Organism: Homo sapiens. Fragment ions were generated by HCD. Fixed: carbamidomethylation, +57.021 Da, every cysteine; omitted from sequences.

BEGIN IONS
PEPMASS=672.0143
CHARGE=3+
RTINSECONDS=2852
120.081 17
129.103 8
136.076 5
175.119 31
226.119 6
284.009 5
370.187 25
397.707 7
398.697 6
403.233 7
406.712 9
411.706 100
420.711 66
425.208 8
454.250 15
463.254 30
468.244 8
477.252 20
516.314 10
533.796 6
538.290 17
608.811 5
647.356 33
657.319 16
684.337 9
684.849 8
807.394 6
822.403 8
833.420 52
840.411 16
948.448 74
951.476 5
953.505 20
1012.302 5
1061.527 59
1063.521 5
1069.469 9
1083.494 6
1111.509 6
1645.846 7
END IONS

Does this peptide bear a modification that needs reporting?
None to report.

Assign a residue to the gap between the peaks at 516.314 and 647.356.
Gap: 131.042 | Match: methionine (M) | Residue mass: 131.040

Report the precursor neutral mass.
The calculation (m/z − 1.00728) × 3 returns 2013.021 Da.

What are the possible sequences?
  RMHLSNTLLDGEMIIDR (prob. 0.99)

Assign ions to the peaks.
y1 = 175.119, b6++ = 370.187, y3 = 403.233, b7-H2O++ = 411.706, b7++ = 420.711, b3 = 425.208, b8-H2O++ = 468.244, b8++ = 477.252, y4 = 516.314, b9++ = 533.796, b4 = 538.290, y5 = 647.356, b12++ = 684.337, b7-H2O = 822.403, y7 = 833.420, b7 = 840.411, y8 = 948.448, b8 = 953.505, y9 = 1061.527

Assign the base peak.
m/z 411.706 = b7-H2O++; the first 7 residues (RMHLSNT), charge 2+ after loss of water.

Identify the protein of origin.
mRNA-capping enzyme (RNGTT, O60942), residues 334 to 350.